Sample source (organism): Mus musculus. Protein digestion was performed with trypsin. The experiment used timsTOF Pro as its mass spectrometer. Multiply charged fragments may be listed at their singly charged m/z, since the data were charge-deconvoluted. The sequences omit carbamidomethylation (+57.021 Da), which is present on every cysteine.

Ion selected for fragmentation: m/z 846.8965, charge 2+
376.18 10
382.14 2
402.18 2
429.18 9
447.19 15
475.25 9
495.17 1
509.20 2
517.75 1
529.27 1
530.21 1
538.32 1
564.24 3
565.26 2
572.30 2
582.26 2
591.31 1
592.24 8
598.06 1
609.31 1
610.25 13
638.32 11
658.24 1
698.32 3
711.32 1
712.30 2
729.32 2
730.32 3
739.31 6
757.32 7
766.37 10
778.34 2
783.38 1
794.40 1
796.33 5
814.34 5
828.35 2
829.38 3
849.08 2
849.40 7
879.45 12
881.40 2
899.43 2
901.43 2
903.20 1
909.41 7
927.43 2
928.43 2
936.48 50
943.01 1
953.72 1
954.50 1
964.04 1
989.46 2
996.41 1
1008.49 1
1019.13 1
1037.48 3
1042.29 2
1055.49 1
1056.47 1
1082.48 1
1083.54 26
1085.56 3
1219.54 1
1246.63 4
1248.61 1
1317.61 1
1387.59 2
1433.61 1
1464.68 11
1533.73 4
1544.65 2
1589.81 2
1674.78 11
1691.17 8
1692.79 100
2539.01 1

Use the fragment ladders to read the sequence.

Precursor at m/z 846.8965 and 2+, hence neutral mass 1691.778 Da.

Stepping through the y ions from the C-terminus, beginning from water plus a proton (19.018):
y? 376.18: +357.16 = unidentified residues
y? 475.25: +99.07 = V
y? 638.32: +163.07 = Y
y? 766.37: +128.05 = Q
y? 879.45: +113.08 = L/I
y? 936.48: +57.03 = G
y? 1083.54: +147.06 = F
y? 1464.68: +381.14 = unidentified residues
Final y -> MH+: 228.11 = possibly D + L/I, or E + V, or M + P, or N + N

b ladder, starting at 1.007 for a proton, read from the N-terminus:
b? 447.19: +446.18 = unidentified residues
b? 610.25: +163.06 = Y
b? 757.32: +147.07 = F
b? 814.34: +57.02 = G
b? 927.43: +113.09 = L/I
b? 1055.49: +128.06 = Q
b? 1317.61: +262.12 = possibly V + Y
Remainder from the last b ion to MH+ minus water: 357.17 = unidentified residues

Given the precursor mass, the b ion at 447.19 and the y ion at 1464.68 break bonds that are 218.08 apart: possibly A + M(+15.99), or M + S

That gives <gap 228.11><gap 218.08>YFGLQYV<gap 357.16>; these steps do not settle the rest. I and L are not distinguished.

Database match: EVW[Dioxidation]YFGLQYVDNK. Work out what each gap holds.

- EV: calculated 228.111, observed 228.11
- W[Dioxidation]: calculated 218.069, observed 218.08
- DNK: calculated 357.165, observed 357.16
Peptide mass: 1691.783 Da (calculated).

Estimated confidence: fairly confident
Labelled peaks: {"y3": 376.18, "y4": 475.25, "y5": 638.32, "y6": 766.37, "y7": 879.45, "y8": 936.48, "y9": 1083.54, "y10": 1246.63, "y11": 1464.68, "b3": 447.19, "b4": 610.25, "b5": 757.32, "b6": 814.34, "b7": 927.43, "b8": 1055.49, "b10": 1317.61, "b3-H2O": 429.18, "b4-H2O": 592.24, "b5-H2O": 739.31, "b6-H2O": 796.33, "b7-H2O": 909.41, "b8-H2O": 1037.48, "a4": 582.26, "a5": 729.32, "a7": 899.43, "precursor": 1692.79, "internal-W[Dioxidation]Y": 382.14}